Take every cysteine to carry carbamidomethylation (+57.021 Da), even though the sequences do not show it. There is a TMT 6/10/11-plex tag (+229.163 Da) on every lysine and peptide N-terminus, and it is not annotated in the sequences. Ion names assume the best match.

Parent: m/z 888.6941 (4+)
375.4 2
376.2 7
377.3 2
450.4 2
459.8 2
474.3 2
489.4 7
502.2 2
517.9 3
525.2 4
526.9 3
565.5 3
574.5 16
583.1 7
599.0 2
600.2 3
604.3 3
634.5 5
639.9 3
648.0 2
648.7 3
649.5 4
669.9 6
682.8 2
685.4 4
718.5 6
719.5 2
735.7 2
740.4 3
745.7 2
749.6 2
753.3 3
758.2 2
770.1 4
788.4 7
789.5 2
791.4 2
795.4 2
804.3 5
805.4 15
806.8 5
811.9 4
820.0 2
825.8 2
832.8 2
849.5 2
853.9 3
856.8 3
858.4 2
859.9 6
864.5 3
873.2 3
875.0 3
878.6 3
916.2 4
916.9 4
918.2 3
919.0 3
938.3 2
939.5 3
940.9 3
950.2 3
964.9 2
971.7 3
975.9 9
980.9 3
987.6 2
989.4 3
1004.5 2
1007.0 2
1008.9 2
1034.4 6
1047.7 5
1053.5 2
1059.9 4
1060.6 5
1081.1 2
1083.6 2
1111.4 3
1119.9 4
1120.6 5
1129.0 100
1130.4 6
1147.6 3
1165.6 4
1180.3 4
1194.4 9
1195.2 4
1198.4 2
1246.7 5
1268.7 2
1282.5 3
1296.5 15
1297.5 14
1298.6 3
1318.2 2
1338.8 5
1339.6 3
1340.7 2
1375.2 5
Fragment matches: y2 at 489.4, b9-H2O++ at 574.5, y3 at 604.3, y4 at 718.5, y4 isotope at 719.5, y5 at 805.4, b16++ at 975.9, b8-H2O at 1034.4, y8 at 1060.6, y19++ at 1129.0, y20++ at 1194.4, b10 at 1296.5, b10 isotope at 1297.5
Proposed peptide: SY(ph)SSSSGSLMPSLENLDLSQVAAISNDLK (fair, 70%)

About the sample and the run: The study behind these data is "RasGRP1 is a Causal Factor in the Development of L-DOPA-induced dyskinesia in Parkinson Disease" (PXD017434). organism=Mus musculus. Experimental condition: material: striatum; treatment: L-DOPA; extract: phosphopeptide enrichment (Fe-NTA). The protein sample was treated with trypsin for digestion. Measured on Orbitrap Fusion (CID). Low-resolution MS/MS; allow 0.5 m/z on fragment masses.